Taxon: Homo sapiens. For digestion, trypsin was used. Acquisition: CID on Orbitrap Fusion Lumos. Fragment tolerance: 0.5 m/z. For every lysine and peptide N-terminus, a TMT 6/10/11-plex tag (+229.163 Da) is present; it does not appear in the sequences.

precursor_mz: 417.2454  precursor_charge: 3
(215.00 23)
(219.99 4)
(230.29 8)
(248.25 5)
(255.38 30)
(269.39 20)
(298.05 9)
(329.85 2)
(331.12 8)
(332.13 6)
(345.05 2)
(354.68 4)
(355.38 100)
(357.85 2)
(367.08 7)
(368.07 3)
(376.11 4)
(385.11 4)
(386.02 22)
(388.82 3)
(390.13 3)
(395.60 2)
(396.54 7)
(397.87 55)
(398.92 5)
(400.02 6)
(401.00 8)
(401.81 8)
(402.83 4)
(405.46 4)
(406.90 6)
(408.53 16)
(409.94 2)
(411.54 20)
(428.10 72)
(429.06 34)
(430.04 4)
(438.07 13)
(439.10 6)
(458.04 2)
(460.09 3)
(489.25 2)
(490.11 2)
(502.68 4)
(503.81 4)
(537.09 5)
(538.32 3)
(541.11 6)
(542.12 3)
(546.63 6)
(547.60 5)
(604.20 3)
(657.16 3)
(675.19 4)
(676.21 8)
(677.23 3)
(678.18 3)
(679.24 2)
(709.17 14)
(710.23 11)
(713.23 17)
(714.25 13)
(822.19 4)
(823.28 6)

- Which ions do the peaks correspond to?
  215.00  y4^2
269.39  b3^2
298.05  b4^2
331.12  y3
355.38  b5^2
367.08  b1
428.10  y4
438.07  b2
460.09  b7^2
541.11  y5
709.17  b5
713.23  y7

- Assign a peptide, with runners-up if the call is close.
  HAVGDIPGVR, 99%

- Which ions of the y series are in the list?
  y3, y4, y5 and y7.